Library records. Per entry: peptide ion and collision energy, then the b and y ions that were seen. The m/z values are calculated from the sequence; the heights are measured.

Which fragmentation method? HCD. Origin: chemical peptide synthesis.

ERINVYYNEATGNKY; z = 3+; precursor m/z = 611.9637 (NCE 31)
182.081	20	y1
257.143	2	b4++
286.151	3	b2
291.648	3	y5++
306.677	4	b5++
310.176	18	y2
388.208	5	b6++
399.235	2	b3
424.219	6	y3
448.709	1	y8++
469.740	2	b7++
481.241	23	y4
513.278	28	b4
526.762	5	b8++
530.241	1	y9++
582.288	39	y5
591.283	14	b9++
612.346	100	b5
626.801	1	b10++
653.325	29	y6
677.325	1	b11++
775.410	68	b6
782.368	10	y7
896.411	16	y8
938.473	21	b7
1052.516	22	b8
1059.474	8	y9
1181.559	4	b9
1222.537	1	y10
1252.596	1	b10

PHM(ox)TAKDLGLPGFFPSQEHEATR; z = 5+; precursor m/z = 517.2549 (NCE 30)
175.119	3	y1
235.119	8	b2
307.156	1	y5++
347.204	5	y3
352.169	15	y9+++
382.154	2	b3
399.184	2	b7++
401.191	3	y10+++
435.707	3	y7++
455.726	2	b8++
461.236	2	b13+++
476.246	7	y4
479.223	18	y8++
484.237	11	b9++
501.572	18	y13+++
527.749	100	y9++
540.779	23	b10++
554.239	3	b5
589.305	1	b11++
601.283	20	y10++
613.305	9	y5
614.307	3	b17+++
617.816	21	b12++
674.818	2	y11++
682.334	3	b6
691.350	13	b13++
703.328	6	y12++
742.348	6	y6
751.855	3	y13++
870.406	4	y7
957.438	6	y8
967.467	2	b9
1054.491	7	y9
1080.551	2	b10

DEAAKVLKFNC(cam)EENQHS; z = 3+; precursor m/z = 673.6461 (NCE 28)
106.050	5	y1
243.109	55	y2
245.077	100	b2
316.114	92	b3
371.167	7	y3
387.151	39	b4
452.167	8	y7++
485.210	16	y4
501.785	12	b9++
509.188	8	y8++
515.246	8	b5
558.806	11	b10++
582.722	9	y9++
614.314	22	b6
646.770	25	y10++
703.312	47	y11++
727.398	37	b7
743.295	25	y6
752.846	83	y12++
767.864	13	b13++
816.894	74	y13++
824.885	12	b14++
852.412	56	y14++
855.493	12	b8
887.931	43	y15++
888.915	69	b15++
903.326	25	y7
1002.562	5	b9
1017.369	15	y8
1164.438	10	y9

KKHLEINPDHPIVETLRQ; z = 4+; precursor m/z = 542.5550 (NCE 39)
129.102	31	b2++
147.076	13	y1
254.174	4	b4++
257.197	13	b2
303.178	10	y2
318.695	13	b5++
375.237	5	b6++
394.256	10	b3
404.888	3	b10+++
416.262	13	y3
432.259	10	b7++
478.282	18	y8++
480.785	1	b8++
507.340	8	b4
517.309	44	y4
538.298	17	b9++
546.812	15	y9++
604.325	3	y10++
606.828	17	b10++
622.348	1	b16+++
636.383	19	b5
637.674	1	y16+++
646.352	63	y5
652.852	18	y11++
655.354	2	b11++
709.873	7	y12++
711.896	2	b12++
745.420	100	y6
749.467	8	b6
766.415	2	y13++
830.936	2	y14++
858.504	26	y7
863.510	6	b7
955.557	92	y8
1075.589	9	b9
1092.616	9	y9
1207.643	2	y10

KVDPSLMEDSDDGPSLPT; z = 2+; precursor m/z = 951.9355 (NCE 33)
120.066	1	y1
217.118	100	y2
228.171	1	b2
330.202	3	y3
343.198	9	b3
514.287	1	y5
527.282	3	b5
640.366	9	b6
695.296	1	b13++
743.822	1	b14++
771.407	7	b7
787.338	1	b15++
900.450	4	b8
1015.477	4	b9
1102.509	1	b10
1217.535	2	b11
1332.562	3	b12
1389.584	3	b13